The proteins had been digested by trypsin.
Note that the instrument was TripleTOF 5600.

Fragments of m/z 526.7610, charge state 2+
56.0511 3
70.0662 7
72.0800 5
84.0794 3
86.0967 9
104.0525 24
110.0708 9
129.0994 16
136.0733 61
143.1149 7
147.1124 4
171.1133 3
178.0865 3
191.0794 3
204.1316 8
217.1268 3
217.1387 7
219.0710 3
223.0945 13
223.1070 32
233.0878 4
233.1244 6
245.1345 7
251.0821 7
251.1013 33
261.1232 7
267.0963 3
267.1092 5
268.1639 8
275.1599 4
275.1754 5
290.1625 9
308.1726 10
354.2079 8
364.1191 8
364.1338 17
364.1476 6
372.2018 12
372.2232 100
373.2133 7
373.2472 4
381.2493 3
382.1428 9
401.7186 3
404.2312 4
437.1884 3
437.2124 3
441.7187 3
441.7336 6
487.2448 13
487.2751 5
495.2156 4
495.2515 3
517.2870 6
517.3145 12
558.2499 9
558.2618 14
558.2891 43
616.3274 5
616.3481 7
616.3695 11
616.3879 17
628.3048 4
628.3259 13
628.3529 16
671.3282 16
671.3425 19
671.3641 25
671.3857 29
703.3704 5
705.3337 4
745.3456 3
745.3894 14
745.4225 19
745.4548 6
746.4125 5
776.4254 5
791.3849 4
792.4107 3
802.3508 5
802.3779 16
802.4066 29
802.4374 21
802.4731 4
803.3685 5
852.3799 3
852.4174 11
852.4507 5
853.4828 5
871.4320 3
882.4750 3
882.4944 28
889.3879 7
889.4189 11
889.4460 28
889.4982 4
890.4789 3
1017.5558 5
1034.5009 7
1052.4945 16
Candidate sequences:
- YSMLADPAGK - near certain
Modified residues: none
Theoretical neutral mass: 1051.5008 Da
Mass error: +6.3 ppm
Bond coverage: 9 of 9
Protein: Alkyl hydroperoxide reductase C (Lreu_1072, A5VKF5)
Position in protein: 94-103
Organism: Limosilactobacillus reuteri
Annotated peaks:
- 70.0662: P immonium
- 84.0794: K-NH3 immonium
- 86.0967: L/I immonium
- 104.0525: M immonium
- 129.0994: y1-H2O
- 136.0733: Y immonium
- 147.1124: y1
- 204.1316: y2
- 217.1387: internal ML-CO
- 223.1070: a2
- 233.0878: b2-H2O
- 245.1345: internal ML
- 251.1013: b2
- 275.1754: y3
- 354.2079: y4-H2O
- 364.1338: b3-H2O
- 372.2232: y4
- 382.1428: b3
- 401.7186: y8^2
- 487.2448: y5
- 495.2156: b4
- 558.2891: y6
- 671.3641: y7
- 802.4066: y8
- 871.4320: y9-H2O
- 889.4460: y9
- 1052.4945: parent